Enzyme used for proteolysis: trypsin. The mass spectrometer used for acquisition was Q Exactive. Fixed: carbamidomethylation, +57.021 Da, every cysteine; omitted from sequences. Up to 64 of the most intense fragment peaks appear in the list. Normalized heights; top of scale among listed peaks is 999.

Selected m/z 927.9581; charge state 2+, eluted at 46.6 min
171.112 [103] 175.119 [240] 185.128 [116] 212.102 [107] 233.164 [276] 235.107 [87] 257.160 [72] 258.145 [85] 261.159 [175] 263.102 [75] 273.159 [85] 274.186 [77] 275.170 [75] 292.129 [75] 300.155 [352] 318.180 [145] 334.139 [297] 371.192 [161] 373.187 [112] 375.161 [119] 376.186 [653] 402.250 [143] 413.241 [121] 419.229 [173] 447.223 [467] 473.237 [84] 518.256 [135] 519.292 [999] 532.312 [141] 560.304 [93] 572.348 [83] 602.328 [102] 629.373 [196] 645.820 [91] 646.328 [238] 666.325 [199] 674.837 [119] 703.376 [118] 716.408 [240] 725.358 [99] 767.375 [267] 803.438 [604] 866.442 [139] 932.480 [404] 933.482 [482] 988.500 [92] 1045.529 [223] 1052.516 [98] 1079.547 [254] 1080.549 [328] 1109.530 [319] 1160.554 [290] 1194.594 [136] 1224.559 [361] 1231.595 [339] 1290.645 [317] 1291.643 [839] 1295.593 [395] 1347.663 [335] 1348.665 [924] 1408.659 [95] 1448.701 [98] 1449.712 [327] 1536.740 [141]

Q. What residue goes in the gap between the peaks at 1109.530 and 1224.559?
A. The gap comes to 115.029. The residue that fits is aspartate (D), residue mass 115.027.

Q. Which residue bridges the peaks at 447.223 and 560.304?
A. Gap 113.081: leucine or isoleucine (L/I), residue mass 113.084.

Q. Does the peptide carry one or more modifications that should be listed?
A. Yes, the peptide is modified: oxidation on M13.

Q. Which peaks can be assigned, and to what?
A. y2 (275.170), y4 (519.292), y5 (666.325), y6 (767.375), y7 (866.442), y9 (1052.516), y10 (1109.530), y11 (1224.559), y12 (1295.593), y13 (1408.659), b2 (261.159), b3 (376.186), b4 (447.223), b5 (560.304), y2-H2O (257.160), y2-NH3 (258.145), y5-CH4SO (602.328), y6-CH4SO (703.376), y10-CH4SO (1045.529), y11-CH4SO (1160.554), y12-CH4SO (1231.595), a2 (233.164), a4 (419.229), a5 (532.312), int DAL (300.155), int FDA (334.139), int DALA (371.192), int PFQ (373.187)

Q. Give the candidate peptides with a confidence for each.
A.
* LFDALADGGEVTM(ox)PFQK 99%
Likely also present: IGFSTGPNFESSGGIQVR (2+), giving b2 (171.112), y1 (175.119), y2 (274.186), b3 (318.180), y5 (572.348), y6 (629.373), y7 (716.408), y8 (803.438), y9 (932.480), y10 (1079.547), y12 (1290.645), y13 (1347.663), y14 (1448.701)